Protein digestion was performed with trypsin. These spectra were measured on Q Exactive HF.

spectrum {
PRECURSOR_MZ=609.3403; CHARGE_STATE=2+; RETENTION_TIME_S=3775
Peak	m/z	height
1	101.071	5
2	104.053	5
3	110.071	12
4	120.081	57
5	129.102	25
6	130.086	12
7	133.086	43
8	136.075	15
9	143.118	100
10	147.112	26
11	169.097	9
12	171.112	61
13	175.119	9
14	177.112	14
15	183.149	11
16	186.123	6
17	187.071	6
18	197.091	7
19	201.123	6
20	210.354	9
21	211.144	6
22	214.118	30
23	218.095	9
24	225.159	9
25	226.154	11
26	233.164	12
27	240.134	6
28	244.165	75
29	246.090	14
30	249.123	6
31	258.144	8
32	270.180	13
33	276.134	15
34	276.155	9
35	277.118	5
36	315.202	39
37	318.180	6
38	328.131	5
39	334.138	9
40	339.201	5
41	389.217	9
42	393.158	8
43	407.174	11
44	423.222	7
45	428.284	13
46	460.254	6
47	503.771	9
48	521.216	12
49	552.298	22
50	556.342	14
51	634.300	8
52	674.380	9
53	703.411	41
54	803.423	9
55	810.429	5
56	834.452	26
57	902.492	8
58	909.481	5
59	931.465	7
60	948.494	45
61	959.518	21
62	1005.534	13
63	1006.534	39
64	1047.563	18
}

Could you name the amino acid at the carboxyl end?
Residue: lysine (K).

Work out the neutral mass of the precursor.
Take the m/z, subtract 1.00728, multiply what remains by 2, and you get 1216.666 Da.

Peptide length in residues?
11 residues in total.

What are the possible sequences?
1. GIVNMFQIAPK [near certain]

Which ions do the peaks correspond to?
y1+	147.11
y2+	244.17
y3+	315.20
y4+	428.28
y5+	556.34
y6+	703.41
y7+	834.45
y8+	948.49
y9+	1047.56
b2+	171.11
b3+	270.18
y1-H2O+	129.10
y1-NH3+	130.09
y2-H2O+	226.15
y8-NH3+	931.47
a2+	143.12
int AP	169.10
int VN-CO	186.12
int VN	214.12
int NM-CO	218.10
int NM	246.09
int FQ	276.13
int FQI	389.22
int NMF	393.16
int MFQ	407.17
int FQIA	460.25
int NMFQ	521.22
immonium Q	101.07
immonium M	104.05
immonium F	120.08

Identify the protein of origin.
Vitellogenin-1-like isoform X1 (LOC116292966, A0A6P8HU09, Actinia tenebrosa), residues 132 to 142.

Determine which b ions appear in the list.
b2 and b3.